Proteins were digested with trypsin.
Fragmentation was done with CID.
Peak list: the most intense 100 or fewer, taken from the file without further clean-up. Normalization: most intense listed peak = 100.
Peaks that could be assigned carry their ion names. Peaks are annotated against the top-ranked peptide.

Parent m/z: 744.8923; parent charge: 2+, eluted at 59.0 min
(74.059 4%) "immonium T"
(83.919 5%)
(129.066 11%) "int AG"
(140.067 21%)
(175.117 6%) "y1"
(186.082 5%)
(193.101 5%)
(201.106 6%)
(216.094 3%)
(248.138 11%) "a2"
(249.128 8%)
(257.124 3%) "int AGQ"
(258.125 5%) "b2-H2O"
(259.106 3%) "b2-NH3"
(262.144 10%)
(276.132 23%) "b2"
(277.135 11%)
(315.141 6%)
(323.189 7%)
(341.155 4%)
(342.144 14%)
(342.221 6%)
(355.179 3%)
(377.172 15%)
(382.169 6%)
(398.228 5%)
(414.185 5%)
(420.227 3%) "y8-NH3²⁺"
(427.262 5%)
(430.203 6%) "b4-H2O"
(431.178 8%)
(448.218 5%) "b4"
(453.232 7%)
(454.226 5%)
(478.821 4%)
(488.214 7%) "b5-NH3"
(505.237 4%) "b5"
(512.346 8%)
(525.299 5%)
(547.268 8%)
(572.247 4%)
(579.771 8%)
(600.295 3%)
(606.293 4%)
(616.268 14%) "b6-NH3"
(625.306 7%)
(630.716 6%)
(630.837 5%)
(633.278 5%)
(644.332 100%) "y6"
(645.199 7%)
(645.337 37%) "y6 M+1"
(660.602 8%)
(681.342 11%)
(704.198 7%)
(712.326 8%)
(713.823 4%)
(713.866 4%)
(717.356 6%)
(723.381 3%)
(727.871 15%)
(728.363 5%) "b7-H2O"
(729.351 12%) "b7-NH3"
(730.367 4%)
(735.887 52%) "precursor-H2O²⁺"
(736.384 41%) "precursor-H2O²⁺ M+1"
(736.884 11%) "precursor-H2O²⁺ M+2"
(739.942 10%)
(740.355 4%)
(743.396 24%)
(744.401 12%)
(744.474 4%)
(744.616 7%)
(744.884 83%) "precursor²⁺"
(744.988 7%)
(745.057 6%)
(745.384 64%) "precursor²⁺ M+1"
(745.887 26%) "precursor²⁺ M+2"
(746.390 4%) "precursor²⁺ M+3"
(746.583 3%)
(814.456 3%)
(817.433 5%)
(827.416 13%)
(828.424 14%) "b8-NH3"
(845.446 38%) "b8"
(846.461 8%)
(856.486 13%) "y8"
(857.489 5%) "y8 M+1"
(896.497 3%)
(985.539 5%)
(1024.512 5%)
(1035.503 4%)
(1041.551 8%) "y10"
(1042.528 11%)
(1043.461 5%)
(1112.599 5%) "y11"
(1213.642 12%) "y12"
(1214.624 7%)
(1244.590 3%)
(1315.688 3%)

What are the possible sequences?
QFTAGQLVPGEVSR, probability 99%

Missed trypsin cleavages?
Missed sites: 0.